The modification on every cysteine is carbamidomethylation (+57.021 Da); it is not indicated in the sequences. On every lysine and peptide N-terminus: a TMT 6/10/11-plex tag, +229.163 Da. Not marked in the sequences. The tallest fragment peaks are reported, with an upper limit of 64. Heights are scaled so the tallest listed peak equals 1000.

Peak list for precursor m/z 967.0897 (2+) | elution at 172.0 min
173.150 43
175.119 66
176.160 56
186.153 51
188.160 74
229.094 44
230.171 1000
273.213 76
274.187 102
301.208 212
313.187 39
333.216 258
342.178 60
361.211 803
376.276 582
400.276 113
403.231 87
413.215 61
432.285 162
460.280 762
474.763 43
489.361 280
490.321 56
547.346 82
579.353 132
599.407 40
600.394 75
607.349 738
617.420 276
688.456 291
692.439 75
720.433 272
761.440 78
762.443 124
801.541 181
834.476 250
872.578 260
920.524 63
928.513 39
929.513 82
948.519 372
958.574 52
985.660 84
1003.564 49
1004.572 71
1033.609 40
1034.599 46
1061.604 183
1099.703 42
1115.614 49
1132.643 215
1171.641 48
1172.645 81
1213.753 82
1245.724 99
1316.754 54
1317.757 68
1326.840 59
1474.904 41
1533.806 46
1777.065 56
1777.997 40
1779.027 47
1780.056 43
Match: MVFINNIALAQIK (firm)
Modified residues: only the fixed ones
Precursor mass error: +0.6 ppm
Protein match: Leucine-rich PPR motif-containing protein, mitochondrial (LRPPRC, P42704)
Position in protein: 1177-1189
Assigned peaks: internal-NN (229.09), intact tag (230.17), internal-LAQ (313.19), a1 (333.22), internal-INN (342.18), b1 (361.21), y1 (376.28), internal-NNIA (413.22), a2 (432.29), b2 (460.28), y2 (489.36), a3 (579.35), y3-H2O (599.41), y3-NH3 (600.39), b3 (607.35), y3 (617.42), y4 (688.46), a4 (692.44), b4 (720.43), y5 (801.54), b5 (834.48), y6 (872.58), a6 (920.52), b6 (948.52), precursor-NH3++ (958.57), y7 (985.66), a7 (1033.61), b7 (1061.60), y8 (1099.70), b8-NH3 (1115.61), b8 (1132.64), y9 (1213.75), b9 (1245.72), b10 (1316.75), b10 M+1 (1317.76), y10 (1326.84)
Apparently also in the isolation window: AVFVDLEPTVIDEVR, charge 2, m/z 966.04; its peaks: y1 (175.12), y2 (274.19), b2 (400.28), y3 (403.23), b3 (547.35), b5 (761.44), y8 (928.51), b7 (1003.56)

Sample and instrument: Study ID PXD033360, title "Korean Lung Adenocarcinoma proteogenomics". Sample organism: Homo sapiens. Digestion protease: trypsin. Instrument used: Q Exactive. Fragmentation used: HCD.